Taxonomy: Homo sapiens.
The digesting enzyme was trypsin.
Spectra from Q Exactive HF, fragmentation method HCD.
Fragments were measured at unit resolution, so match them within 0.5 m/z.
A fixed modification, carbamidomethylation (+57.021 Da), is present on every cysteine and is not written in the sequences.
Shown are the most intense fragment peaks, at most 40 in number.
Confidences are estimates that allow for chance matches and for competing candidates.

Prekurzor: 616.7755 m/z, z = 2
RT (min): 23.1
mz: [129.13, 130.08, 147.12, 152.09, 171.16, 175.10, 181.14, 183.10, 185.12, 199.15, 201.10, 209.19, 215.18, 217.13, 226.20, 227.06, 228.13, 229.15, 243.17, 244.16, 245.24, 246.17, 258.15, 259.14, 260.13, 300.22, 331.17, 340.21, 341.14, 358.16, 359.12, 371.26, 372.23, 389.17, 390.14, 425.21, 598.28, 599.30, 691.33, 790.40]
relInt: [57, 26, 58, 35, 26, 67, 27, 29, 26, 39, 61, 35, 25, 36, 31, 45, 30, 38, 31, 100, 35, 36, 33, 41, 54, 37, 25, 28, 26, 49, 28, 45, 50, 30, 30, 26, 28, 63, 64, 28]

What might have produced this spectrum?
1. EPSEVDMNSPK, 99%

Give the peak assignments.
129.13,y1-H2O
147.12,y1
199.15,a2
209.19,b2-H2O
226.20,y2-H2O
227.06,b2
244.16,y2
331.17,y3
425.21,b4-H2O
691.33,y6
790.40,y7

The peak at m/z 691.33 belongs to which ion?
The identity of the m/z 691.33 peak is y6: the last 6 residues (DMNSPK), charge 1+.

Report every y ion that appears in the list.
y1, y2, y3, y6 and y7.

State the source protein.
Nucleolar RNA helicase 2 (DDX21, Q9NR30), residues 63 to 73.

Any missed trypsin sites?
The peptide contains none.